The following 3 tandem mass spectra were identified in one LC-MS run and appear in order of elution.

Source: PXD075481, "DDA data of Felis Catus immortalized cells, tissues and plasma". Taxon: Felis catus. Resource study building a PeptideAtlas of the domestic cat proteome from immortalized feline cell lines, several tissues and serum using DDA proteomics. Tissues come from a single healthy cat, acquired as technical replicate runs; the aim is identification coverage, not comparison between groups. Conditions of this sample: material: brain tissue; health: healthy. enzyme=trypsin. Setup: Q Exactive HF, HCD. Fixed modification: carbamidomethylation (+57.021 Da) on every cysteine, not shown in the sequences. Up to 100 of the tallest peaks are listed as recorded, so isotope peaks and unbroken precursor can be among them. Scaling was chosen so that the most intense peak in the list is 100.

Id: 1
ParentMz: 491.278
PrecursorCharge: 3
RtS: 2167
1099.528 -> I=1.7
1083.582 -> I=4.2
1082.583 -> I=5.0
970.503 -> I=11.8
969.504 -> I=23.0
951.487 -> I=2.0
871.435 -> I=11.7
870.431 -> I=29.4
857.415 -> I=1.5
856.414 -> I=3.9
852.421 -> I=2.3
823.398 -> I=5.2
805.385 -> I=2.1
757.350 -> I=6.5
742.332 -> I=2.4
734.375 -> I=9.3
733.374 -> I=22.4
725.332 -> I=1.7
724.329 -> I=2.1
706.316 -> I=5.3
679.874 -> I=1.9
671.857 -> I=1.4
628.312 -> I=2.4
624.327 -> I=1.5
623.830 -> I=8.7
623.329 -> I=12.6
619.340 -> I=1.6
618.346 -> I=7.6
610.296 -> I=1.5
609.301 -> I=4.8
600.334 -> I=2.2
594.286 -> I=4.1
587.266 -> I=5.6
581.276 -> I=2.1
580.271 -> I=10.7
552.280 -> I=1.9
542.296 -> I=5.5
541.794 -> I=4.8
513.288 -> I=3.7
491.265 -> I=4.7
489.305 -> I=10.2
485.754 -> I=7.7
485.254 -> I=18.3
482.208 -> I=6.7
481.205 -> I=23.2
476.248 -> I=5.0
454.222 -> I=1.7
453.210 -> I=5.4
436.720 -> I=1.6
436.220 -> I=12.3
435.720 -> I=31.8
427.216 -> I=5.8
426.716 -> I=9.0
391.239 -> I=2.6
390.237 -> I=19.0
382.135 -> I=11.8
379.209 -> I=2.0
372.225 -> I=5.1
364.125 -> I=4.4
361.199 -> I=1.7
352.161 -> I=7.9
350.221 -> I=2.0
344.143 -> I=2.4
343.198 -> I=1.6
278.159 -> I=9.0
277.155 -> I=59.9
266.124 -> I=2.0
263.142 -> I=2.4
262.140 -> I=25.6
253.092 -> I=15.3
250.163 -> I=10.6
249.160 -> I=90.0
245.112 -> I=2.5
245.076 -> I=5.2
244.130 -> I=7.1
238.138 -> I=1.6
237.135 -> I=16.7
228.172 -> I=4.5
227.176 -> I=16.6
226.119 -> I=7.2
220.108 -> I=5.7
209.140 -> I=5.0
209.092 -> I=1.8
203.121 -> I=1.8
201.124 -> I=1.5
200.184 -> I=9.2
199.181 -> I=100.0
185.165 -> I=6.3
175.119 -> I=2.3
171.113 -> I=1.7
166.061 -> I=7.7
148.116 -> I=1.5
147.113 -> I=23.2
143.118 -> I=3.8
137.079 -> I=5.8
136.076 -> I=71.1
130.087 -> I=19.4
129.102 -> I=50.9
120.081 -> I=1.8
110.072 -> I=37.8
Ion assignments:
147.11,y(1) +K
262.14,y(2) +D
489.31,y(4) +VK
618.35,y(5) +E
733.37,y(6) +D
870.43,y(7) +H
435.72,y(7)²⁺
969.50,y(8) +V
485.25,y(8)²⁺
623.33,y(10)²⁺ +YI
679.87,y(11)²⁺ +I
227.18,b(2) +II
390.24,b(3) +Y
1082.58,b(9)
541.79,b(9)²⁺
129.10,y(1)-H2O
130.09,y(1)-NH3
244.13,y(2)-H2O
245.11,y(2)-NH3
600.33,y(5)-H2O
852.42,y(7)-H2O
426.72,y(7)-H2O²⁺
951.49,y(8)-H2O
476.25,y(8)-H2O²⁺
372.23,b(3)-H2O
199.18,a(2)
209.14,int. VH-CO
228.17,int. VK
237.14,int. VH
245.08,int. DE
249.16,int. IY-CO
253.09,int. HD
277.16,int. IY
343.20,int. VKD
344.14,int. DEV
350.22,int. IVH
352.16,int. VHD
364.13,int. HDE-H2O
382.14,int. HDE
481.21,int. VHDE
110.07,immonium H
136.08,immonium Y
137.08,immonium Y 13C
148.12,y(1) 13C
200.18,a(2) 13C
238.14,int. VH 13C
250.16,int. IY-CO 13C
263.14,y(2) 13C
278.16,int. IY 13C
391.24,b(3) 13C
427.22,y(7)-H2O²⁺ 13C
436.22,y(7)²⁺ 13C
436.72,y(7)²⁺ 13C2
482.21,int. VHDE 13C
485.75,y(8)²⁺ 13C
542.30,b(9)²⁺ 13C
623.83,y(10)²⁺ 13C
624.33,y(10)²⁺ 13C2
734.38,y(6) 13C
871.44,y(7) 13C
970.50,y(8) 13C
1083.58,b(9) 13C
Rank 1: IIYIVHDEVKDK
Confidence: 99%

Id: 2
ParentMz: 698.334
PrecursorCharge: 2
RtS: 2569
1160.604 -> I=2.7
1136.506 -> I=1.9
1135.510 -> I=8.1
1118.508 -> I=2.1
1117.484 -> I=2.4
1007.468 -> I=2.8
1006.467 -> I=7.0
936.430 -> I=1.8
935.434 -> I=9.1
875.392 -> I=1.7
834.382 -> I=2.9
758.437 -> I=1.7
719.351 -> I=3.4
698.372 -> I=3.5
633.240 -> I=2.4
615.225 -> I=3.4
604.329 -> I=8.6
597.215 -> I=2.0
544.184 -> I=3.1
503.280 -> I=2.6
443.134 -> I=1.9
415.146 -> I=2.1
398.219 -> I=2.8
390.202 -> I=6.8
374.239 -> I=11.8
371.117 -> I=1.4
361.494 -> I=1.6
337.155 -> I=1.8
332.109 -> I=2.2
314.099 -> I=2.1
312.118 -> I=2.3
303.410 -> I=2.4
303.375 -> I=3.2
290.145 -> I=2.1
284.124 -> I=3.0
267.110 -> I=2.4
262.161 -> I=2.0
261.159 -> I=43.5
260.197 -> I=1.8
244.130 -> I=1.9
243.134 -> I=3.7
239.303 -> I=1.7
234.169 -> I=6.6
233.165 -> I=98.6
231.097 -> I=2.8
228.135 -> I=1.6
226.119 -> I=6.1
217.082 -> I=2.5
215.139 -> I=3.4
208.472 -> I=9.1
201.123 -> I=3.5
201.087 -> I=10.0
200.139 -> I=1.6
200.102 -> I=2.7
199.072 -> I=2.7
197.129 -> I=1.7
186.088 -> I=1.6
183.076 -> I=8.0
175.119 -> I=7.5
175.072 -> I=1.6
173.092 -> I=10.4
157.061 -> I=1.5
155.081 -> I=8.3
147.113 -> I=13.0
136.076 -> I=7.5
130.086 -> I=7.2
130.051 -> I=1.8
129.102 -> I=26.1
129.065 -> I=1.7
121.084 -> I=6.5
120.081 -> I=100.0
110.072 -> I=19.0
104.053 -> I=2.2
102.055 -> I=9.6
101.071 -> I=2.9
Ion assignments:
147.11,y(1) +K
374.24,y(3) +LN
503.28,y(4) +E
604.33,y(5) +T
719.35,y(6) +D
834.38,y(7) +D
935.43,y(8) +T
1006.47,y(9) +A
261.16,b(2) +FL
390.20,b(3) +E
1135.51,b(10)
129.10,y(1)-H2O
130.09,y(1)-NH3
244.13,y(2)-NH3
233.17,a(2)
155.08,int. AT-H2O
173.09,int. AT
183.08,int. EA-H2O
199.07,int. TD-H2O
200.14,int. LN-CO
201.09,int. EA
215.14,int. LE-CO
217.08,int. TD
228.14,int. LN
231.10,int. TE
243.13,int. LE
314.10,int. TDD-H2O
332.11,int. TDD
102.06,immonium E
120.08,immonium F
121.08,immonium F 13C
234.17,a(2) 13C
262.16,b(2) 13C
936.43,y(8) 13C
1007.47,y(9) 13C
1136.51,b(10) 13C
Rank 1: FLEATDDTELNK
Confidence: 99%

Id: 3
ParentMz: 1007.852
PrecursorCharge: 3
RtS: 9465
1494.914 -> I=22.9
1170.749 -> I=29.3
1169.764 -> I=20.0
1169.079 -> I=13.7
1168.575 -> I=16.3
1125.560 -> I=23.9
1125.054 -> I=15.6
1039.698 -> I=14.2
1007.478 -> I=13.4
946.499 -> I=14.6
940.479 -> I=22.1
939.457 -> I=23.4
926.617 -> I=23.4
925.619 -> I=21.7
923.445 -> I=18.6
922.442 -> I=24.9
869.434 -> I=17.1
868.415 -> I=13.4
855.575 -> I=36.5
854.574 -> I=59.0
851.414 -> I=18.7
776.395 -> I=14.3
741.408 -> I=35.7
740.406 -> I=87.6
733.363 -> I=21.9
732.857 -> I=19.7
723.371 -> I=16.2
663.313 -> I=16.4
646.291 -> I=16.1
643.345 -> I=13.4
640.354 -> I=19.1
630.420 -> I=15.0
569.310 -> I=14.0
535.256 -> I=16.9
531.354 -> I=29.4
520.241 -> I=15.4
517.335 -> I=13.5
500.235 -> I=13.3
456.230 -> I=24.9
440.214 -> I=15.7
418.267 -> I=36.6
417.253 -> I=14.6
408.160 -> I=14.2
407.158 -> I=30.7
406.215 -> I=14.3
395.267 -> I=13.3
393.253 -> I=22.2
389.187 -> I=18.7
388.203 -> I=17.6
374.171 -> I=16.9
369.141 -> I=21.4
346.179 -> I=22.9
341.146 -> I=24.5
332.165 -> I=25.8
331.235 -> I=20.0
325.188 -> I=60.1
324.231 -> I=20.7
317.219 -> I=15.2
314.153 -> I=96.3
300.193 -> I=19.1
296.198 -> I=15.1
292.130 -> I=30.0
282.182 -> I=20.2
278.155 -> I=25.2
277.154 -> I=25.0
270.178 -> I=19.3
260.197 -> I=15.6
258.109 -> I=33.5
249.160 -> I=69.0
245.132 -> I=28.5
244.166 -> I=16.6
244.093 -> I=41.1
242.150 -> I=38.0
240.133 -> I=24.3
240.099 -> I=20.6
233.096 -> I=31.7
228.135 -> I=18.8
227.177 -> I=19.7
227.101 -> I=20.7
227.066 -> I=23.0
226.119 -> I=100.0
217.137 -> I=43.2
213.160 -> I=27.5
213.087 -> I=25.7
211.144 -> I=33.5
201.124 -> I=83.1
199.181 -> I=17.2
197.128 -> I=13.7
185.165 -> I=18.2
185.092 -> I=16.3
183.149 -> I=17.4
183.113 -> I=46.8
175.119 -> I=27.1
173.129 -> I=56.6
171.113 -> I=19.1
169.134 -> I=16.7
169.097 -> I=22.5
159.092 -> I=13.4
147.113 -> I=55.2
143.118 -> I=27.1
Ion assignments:
147.11,y(1) +K
278.16,y(2) +M
406.22,y(3) +Q
535.26,y(4) +E
663.31,y(5) +Q
776.40,y(6) +I
946.50,y(8) +GL
1125.05,y(19)²⁺
1168.58,y(20)²⁺ +S
201.12,b(2) +VT
332.17,b(3) +M
388.20,y(3)-H2O
389.19,y(3)-NH3
646.29,y(5)-NH3
183.11,b(2)-H2O
314.15,b(3)-H2O
173.13,a(2)
346.18,int. TMI
500.24,int. PVSES
1125.56,y(19)²⁺ 13C
1169.08,y(20)²⁺ 13C
Rank 1: VTMILQSPVSESFREELEGLIQEQMK
Confidence: 90%
Further peaks fit a co-eluting peptide: IYQDPQVMLAPLISIALK [z=2] - y(2) 260.20, b(2) 277.15, y(3) 331.24, b(4) 520.24, y(5) 531.35, y(8) 854.57